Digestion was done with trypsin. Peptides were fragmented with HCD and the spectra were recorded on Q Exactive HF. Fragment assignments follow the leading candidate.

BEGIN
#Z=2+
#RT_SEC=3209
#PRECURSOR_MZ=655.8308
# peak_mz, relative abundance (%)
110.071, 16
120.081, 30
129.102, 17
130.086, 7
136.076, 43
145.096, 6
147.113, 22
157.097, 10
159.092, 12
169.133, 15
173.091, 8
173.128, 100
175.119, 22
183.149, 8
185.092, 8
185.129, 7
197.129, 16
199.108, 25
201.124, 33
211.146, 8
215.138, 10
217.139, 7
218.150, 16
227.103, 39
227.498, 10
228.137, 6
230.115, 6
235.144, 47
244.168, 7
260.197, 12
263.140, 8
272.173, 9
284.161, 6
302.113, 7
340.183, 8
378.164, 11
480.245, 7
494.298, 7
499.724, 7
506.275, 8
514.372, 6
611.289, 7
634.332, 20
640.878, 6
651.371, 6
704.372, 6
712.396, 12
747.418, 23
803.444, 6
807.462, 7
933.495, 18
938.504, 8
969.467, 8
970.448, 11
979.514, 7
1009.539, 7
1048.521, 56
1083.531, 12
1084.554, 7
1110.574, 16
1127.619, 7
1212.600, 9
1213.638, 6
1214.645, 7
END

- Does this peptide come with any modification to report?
  No, nothing to report.

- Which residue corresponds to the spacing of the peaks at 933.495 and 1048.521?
  The residue mass of aspartate (D) is 115.027, which matches the gap of 115.026.

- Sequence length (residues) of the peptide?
  Residue count: 10.

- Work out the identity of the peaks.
  175.119 is y1, 506.275 is y4, 634.332 is y5, 747.418 is y6, 933.495 is y7, 1048.521 is y8, 263.140 is b2, 378.164 is b3, 235.144 is a2, 136.076 is Imm-Y, 159.092 is Imm-W

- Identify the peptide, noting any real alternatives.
  YVDWIQTVMR
P(correct): 99%